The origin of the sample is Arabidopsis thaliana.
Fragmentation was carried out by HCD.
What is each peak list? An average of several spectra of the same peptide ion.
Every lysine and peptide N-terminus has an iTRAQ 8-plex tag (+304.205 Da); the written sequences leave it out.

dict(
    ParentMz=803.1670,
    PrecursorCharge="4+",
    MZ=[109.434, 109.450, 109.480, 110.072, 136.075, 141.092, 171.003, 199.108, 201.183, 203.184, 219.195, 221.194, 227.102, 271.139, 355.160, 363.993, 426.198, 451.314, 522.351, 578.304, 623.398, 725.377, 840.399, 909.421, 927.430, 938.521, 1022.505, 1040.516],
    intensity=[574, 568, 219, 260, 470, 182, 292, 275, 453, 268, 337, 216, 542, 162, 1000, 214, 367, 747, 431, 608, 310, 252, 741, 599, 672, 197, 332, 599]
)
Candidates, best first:
1) SGEFDSLPEQAFYLVGNIDEATAK: 90%
Modified residues: only the fixed ones
Monoisotopic mass: 3208.6389 Da
Share of listed intensity explained: 68%
Cleavages seen: 8 of 23
Protein: ATP synthase subunit beta, chloroplastic (atpB, P19366)
Taxon: Arabidopsis thaliana
Residues the ladder does not order: S1-E3, P8-A21
What each peak is:
y1 +K	451.314
y2 +A	522.351
y3 +T	623.398
b3 +SGE	578.304
b4 +F	725.377
b5 +D	840.399
b6 +S	927.430
b7 +L	1040.516
b6-H2O	909.421
b7-H2O	1022.505
int(PE-CO)	199.108
int(PE)	227.102
int(VGN)	271.139
int(PEQ)	355.160
int(PEQA)	426.198
imm(Y)	136.075